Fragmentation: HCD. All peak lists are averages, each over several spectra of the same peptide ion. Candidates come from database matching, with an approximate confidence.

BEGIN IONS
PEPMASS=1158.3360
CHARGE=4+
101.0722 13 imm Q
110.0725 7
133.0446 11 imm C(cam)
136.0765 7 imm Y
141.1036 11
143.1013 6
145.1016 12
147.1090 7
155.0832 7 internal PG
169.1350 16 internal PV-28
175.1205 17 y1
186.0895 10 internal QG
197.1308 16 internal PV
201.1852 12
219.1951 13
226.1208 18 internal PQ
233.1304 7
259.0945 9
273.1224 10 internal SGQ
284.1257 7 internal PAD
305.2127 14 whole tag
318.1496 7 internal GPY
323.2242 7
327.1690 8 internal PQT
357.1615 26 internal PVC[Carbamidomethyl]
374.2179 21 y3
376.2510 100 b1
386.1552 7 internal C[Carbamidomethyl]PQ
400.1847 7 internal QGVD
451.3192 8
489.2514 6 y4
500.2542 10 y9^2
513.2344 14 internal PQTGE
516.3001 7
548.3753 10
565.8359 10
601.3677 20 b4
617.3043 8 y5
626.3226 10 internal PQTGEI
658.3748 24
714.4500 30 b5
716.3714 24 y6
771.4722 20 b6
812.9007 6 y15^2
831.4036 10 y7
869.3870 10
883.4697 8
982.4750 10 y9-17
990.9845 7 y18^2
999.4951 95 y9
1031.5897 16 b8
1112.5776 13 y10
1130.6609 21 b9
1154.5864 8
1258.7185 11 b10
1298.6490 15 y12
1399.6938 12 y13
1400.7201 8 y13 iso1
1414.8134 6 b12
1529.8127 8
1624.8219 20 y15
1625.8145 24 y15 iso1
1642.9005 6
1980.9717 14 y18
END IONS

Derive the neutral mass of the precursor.
4629.315 Da, from (m/z − 1.00728) × 4.

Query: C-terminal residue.
R = arginine.

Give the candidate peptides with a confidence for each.
[iTRAQ8plex]-APGAIGPYVQGVDLGSMVFTSGQIPVC[Carbamidomethyl]PQTGEIPADVQDQAR - firm

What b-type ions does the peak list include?
b1, b4, b5, b6, b8, b9, b10 and b12.